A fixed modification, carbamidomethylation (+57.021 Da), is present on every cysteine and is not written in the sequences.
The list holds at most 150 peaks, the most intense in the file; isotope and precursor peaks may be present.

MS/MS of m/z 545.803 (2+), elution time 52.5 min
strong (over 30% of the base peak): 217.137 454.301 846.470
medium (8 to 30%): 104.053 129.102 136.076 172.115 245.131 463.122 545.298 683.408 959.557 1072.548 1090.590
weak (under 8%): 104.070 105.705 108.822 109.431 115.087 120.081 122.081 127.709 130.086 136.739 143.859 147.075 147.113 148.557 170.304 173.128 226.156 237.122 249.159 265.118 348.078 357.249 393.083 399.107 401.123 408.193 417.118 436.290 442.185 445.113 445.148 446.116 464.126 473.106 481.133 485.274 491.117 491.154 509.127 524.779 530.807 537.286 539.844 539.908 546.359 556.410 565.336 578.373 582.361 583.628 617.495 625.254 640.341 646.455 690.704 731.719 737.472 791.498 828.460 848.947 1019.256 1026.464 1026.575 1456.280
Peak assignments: 147.113 = y1 +K, 357.249 = y3 +PL, 454.301 = y4 +P, 582.361 = y5 +Q, 683.408 = y6 +T, 846.470 = y7 +Y, 959.557 = y8 +L, 245.131 = b2 +ML, 408.193 = b3 +Y, 129.102 = y1-H2O, 130.086 = y1-NH3, 436.290 = y4-H2O, 565.336 = y5-NH3, 828.460 = y7-H2O, 217.137 = a2, 537.286 = precursor-NH3²⁺, 1090.590 = precursor, 237.122 = internal YT-CO, 265.118 = internal YT, 104.053 = imm(M), 136.076 = imm(Y)
Best hit: MLYTQPPLK (high)
Mods: none | Molecular formula: C51H83N11O13S | Theoretical neutral mass: 1089.5893 Da | Intensity explained: 68% | Cleavages seen: 7 of 8 | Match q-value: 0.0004 | Measured neutral mass: 1089.591 Da | Order taken from the database: P7-L8

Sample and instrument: Sample from Homo sapiens. Sample preparation did not include digestion with a protease. Note that the instrument was Orbitrap Fusion Lumos.